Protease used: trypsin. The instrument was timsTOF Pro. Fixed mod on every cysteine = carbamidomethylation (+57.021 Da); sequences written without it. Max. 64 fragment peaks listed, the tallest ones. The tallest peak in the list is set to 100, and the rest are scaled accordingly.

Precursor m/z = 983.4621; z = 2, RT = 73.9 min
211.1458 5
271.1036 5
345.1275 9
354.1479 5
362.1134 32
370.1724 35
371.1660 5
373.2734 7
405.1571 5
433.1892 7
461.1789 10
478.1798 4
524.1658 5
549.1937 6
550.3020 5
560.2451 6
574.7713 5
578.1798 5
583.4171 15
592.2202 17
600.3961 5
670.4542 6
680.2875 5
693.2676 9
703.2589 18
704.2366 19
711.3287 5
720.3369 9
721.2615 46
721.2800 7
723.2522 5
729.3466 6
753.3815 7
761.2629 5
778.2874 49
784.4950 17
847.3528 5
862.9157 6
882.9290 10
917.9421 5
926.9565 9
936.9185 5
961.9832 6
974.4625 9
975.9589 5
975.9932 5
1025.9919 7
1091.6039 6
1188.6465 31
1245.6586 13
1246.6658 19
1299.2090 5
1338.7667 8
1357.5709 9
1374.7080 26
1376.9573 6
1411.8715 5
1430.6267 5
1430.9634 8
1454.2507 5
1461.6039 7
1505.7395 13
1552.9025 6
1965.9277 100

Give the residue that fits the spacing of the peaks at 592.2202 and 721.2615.
The residue mass of glutamate (E) is 129.0426, which matches the gap of 129.0413.

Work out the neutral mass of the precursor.
M = (m/z − 1.00728) × 2 = 1964.910 Da.

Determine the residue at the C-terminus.
It is lysine (K).

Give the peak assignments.
internal-PI	211.15
b3	362.11
internal-PCF	405.16
a4	433.19
b4	461.18
internal-SCVM	478.18
y5	583.42
b5	592.22
y6	670.45
a6	693.27
b6-H2O	703.26
b6-NH3	704.24
b6	721.26
y13 2+	753.38
b7-NH3	761.26
b7	778.29
y7	784.50
y15 2+	882.93
y16-NH3 2+	917.94
parent-H2O 2+	974.46
y9	1091.60
y10	1188.65
y11	1245.66
y11 iso1	1246.67
y12	1374.71
y13	1505.74
parent	1965.93

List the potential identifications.
NSCVMEGPCFNSPIIIK
Assignment confidence: near certain, 99%
Other candidates: nothing close

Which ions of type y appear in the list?
y5, y6, y7, y9, y10, y11, y12, y13 and y15.

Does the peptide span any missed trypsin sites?
No missed sites.